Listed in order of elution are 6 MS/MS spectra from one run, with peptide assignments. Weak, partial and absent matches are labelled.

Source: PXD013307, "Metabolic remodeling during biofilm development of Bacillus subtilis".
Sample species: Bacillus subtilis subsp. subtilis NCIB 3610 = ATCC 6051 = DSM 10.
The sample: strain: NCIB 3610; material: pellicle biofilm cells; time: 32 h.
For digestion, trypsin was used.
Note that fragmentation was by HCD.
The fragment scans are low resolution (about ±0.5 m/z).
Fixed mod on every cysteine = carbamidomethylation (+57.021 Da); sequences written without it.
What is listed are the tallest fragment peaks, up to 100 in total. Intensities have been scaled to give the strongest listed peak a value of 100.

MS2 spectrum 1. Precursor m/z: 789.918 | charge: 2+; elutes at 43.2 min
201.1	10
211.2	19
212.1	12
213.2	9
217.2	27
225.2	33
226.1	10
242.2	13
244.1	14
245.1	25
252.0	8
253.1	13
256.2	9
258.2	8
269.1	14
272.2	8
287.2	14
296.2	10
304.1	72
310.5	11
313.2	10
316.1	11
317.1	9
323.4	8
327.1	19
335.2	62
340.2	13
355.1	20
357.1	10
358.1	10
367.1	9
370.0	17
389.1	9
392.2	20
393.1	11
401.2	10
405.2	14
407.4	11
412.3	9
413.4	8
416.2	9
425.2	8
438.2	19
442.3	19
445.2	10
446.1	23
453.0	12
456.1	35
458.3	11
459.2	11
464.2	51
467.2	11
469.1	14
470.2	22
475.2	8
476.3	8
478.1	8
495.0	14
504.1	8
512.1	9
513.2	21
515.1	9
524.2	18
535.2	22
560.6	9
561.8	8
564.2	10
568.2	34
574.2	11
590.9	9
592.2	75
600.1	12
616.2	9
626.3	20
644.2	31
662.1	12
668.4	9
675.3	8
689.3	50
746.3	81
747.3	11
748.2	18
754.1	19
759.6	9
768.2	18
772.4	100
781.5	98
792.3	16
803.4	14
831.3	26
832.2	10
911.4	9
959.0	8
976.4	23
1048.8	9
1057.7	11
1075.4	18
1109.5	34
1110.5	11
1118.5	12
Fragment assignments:
| m/z | ion |
|---|---|
| 304.1 | y2 |
| 456.1 | y7^2+ |
| 1109.5 | y9 |
| 470.2 | b4 |
| 442.3 | a4 |
| 1075.4 | b9 |
| 748.2 | y6 |
| 242.2 | a2 |
| 253.1 | b2-NH3 |
| 340.2 | b3-NH3 |
| 1110.5 | y9 isotope |
| 357.1 | b3 |
| 668.4 | b6 |
| 911.4 | y7 |
| 504.1 | y4 |
Proposed peptide: RISLPTYPFAEER
P(correct): 98%

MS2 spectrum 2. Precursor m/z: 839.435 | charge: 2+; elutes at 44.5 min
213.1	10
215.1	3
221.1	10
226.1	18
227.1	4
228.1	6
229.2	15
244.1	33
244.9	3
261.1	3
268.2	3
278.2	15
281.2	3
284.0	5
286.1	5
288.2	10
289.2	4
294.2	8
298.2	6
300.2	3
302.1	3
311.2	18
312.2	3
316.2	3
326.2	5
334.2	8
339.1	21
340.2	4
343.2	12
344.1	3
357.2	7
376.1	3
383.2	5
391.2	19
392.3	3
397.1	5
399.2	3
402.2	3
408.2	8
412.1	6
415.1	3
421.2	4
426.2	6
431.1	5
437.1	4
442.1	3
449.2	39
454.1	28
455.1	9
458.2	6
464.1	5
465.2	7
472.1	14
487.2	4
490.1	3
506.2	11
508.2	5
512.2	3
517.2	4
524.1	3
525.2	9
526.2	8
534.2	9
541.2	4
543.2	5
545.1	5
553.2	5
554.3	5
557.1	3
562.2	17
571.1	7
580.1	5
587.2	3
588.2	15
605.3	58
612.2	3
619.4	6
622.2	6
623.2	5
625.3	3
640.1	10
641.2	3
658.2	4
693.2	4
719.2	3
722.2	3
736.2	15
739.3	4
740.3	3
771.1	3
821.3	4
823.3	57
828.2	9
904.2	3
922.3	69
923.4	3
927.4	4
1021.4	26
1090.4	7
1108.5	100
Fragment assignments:
| m/z | ion |
|---|---|
| 588.2 | b5 |
| 288.2 | y2 |
| 213.1 | b2 |
| 828.2 | y8 |
| 1090.4 | y10 |
| 298.2 | a3 |
| 326.2 | b3 |
| 927.4 | y9 |
| 490.1 | y4 |
Proposed peptide: VILFDYVGSGHSDLR
P(correct): 65%

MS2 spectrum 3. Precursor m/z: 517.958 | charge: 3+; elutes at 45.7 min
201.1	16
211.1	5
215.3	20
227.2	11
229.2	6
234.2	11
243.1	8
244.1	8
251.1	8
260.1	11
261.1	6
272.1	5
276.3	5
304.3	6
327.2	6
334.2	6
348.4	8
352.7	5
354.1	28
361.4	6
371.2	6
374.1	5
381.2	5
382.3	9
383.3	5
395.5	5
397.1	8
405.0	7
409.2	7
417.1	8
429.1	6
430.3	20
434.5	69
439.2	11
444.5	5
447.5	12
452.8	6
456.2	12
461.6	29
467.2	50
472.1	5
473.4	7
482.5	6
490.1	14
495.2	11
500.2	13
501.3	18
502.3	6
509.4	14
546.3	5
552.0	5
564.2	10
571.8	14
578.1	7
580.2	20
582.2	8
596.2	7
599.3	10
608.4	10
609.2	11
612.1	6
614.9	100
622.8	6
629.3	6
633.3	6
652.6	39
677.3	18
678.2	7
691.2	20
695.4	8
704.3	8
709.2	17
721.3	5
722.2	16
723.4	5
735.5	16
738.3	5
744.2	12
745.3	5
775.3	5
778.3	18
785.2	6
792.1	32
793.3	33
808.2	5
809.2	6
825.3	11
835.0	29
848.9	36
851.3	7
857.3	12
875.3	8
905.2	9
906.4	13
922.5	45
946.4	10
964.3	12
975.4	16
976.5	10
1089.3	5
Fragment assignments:
| m/z | ion |
|---|---|
| 430.3 | y4 |
| 677.3 | b6-H2O |
| 501.3 | y5 |
| 744.2 | y7 |
| 857.3 | y8 |
| 495.2 | b4 |
| 227.2 | b2-H2O |
| 234.2 | y2 |
| 382.3 | b3 |
| 695.4 | b6 |
| 582.2 | b5 |
| 678.2 | b6-H2O isotope |
| 629.3 | y6 |
| 502.3 | y5 isotope |
| 745.3 | y7 isotope |
Proposed peptide: MIHLSILDQAPVSK
P(correct): 99%

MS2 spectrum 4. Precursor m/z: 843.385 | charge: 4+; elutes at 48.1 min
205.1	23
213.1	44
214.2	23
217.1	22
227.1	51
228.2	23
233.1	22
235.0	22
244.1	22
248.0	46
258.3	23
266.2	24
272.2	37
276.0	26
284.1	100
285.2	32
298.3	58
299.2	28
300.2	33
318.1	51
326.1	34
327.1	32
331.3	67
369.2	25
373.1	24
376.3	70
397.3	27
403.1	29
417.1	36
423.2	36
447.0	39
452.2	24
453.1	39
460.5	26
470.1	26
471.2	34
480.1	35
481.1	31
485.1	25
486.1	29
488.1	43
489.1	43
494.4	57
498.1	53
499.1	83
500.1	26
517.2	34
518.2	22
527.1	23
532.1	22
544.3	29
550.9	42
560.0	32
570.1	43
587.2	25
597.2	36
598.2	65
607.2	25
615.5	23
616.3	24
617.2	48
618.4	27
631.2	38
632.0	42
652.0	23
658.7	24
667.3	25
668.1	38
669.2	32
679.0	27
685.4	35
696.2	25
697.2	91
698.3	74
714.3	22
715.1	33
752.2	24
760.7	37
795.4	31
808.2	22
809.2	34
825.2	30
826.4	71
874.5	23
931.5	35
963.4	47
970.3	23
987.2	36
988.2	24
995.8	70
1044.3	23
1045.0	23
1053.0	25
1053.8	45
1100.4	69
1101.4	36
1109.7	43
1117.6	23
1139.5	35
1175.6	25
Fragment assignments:
| m/z | ion |
|---|---|
| 995.8 | y16^2+ |
| 331.3 | y2 |
| 248.0 | b2 |
| 1109.7 | y18^2+ |
| 931.5 | y15^2+ |
| 667.3 | y11^2+ |
| 1053.0 | y17^2+ |
| 874.5 | y14^2+ or y22^3+ |
| 808.2 | b7 |
Proposed peptide: SCQLMMGITMLDQNNNWNTMPAHVHDRR
P(correct): 99%

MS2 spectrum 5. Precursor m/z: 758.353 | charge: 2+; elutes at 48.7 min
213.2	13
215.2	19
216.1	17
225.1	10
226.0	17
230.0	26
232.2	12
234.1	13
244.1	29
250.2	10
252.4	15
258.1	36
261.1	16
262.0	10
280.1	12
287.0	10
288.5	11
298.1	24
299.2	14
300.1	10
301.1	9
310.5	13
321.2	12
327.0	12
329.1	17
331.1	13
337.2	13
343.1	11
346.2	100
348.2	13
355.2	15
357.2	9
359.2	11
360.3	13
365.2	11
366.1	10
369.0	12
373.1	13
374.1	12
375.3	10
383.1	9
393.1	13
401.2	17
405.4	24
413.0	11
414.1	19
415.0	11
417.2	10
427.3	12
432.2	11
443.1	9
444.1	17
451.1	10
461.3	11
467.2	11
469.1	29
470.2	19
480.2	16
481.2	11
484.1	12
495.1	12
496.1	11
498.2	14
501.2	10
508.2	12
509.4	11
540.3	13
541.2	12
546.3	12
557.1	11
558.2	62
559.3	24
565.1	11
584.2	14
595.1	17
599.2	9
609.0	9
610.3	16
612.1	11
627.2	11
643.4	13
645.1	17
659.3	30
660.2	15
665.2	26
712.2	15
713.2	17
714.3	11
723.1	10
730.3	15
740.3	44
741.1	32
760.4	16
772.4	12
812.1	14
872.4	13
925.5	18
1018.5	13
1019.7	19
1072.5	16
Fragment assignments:
| m/z | ion |
|---|---|
| 925.5 | y8 |
| 444.1 | b4 |
| 610.3 | y5 |
| 1072.5 | y9 |
| 812.1 | y7 |
| 348.2 | y3 |
| 234.1 | y2 |
| 495.1 | y4 |
Proposed peptide: VSPCFLAMDFNSK
P(correct): 90%

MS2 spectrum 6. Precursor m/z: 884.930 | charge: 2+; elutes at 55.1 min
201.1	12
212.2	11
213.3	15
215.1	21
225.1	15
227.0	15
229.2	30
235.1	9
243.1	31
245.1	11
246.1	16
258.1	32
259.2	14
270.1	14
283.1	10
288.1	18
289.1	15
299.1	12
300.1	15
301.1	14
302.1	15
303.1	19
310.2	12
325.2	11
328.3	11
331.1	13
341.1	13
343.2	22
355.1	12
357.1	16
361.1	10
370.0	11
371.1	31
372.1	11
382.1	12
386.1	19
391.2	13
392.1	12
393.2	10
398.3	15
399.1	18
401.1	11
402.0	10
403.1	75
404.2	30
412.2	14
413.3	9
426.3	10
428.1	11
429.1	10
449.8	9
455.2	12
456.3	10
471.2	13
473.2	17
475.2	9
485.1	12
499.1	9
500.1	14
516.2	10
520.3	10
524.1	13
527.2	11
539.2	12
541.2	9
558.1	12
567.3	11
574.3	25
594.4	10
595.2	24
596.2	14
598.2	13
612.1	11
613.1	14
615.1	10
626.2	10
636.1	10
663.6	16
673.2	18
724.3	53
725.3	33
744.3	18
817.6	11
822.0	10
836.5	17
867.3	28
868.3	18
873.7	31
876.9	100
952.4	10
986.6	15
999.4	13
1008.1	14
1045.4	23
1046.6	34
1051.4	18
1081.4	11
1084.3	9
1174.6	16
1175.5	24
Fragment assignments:
| m/z | ion |
|---|---|
| 876.9 | precursor-NH3^2+ |
| 403.1 | b3 |
| 724.3 | y5 |
| 595.2 | y4 |
| 1045.4 | b9 |
| 386.1 | b3-NH3 |
| 288.1 | b2 |
| 246.1 | y2 |
| 1174.6 | b10 |
| 270.1 | b2-H2O |
| 391.2 | y3-H2O |
| 952.4 | y7 |
Proposed peptide: RMDGMLLLDEWYAR
P(correct): 90%